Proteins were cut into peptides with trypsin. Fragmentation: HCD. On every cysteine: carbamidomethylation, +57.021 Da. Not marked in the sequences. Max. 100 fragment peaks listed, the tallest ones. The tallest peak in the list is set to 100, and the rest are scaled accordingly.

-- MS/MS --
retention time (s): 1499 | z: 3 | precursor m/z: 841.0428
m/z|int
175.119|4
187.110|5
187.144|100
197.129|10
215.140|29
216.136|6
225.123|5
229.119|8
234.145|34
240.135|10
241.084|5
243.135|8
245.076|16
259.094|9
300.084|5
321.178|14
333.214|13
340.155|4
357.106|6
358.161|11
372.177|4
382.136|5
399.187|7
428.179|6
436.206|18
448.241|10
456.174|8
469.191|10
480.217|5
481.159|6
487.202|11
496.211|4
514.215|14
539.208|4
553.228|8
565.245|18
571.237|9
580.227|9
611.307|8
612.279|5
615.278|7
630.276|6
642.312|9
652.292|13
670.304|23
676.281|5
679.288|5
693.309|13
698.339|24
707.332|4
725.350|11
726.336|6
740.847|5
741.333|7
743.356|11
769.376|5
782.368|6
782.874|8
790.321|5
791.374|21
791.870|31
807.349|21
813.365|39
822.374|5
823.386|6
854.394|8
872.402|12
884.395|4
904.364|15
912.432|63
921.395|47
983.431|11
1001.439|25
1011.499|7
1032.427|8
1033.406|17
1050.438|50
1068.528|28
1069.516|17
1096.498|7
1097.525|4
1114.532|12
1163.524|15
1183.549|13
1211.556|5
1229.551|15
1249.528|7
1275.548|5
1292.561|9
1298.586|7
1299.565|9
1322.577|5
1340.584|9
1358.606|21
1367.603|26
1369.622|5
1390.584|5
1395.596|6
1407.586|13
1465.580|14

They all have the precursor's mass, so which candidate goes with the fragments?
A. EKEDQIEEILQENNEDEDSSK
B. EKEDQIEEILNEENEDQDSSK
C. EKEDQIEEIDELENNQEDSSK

Candidate C, EKEDQIEEIDELENNQEDSSK. Matching b and y ions: 11 for A, 12 for B and 20 for C.

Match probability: 99%
Peak identities: 215.140 internal-IE-CO | 216.136 y(2)-H2O | 225.123 internal-IE-H2O | 229.119 internal-ID | 234.145 y(2) | 240.135 b(2)-H2O | 241.084 internal-EE-H2O | 243.135 internal-IE | 245.076 internal-ED | 259.094 internal-EE | 321.178 y(3) | 358.161 internal-EID | 372.177 b(6)++ | 436.206 y(4) | 487.202 internal-EEID | 565.245 y(5) | 615.278 b(10)++ | 630.276 b(5) | 676.281 y(6)-NH3 | 693.309 y(6) | 725.350 b(6)-H2O | 726.336 b(6)-NH3 | 743.356 b(6) | 790.321 y(7)-NH3 | 791.870 b(13)-H2O++ | 807.349 y(7) | 854.394 b(7)-H2O | 872.402 b(7) | 904.364 y(8)-NH3 | 921.395 y(8) | 983.431 b(8)-H2O | 1001.439 b(8) | 1032.427 y(9)-H2O | 1033.406 y(9)-NH3 | 1050.438 y(9) | 1096.498 b(9)-H2O | 1114.532 b(9) | 1163.524 y(10) | 1211.556 b(10)-H2O | 1229.551 b(10) | 1275.548 y(11)-NH3 | 1292.561 y(11) | 1340.584 b(11)-H2O | 1358.606 b(11) | 1390.584 y(12)-NH3 | 1407.586 y(12)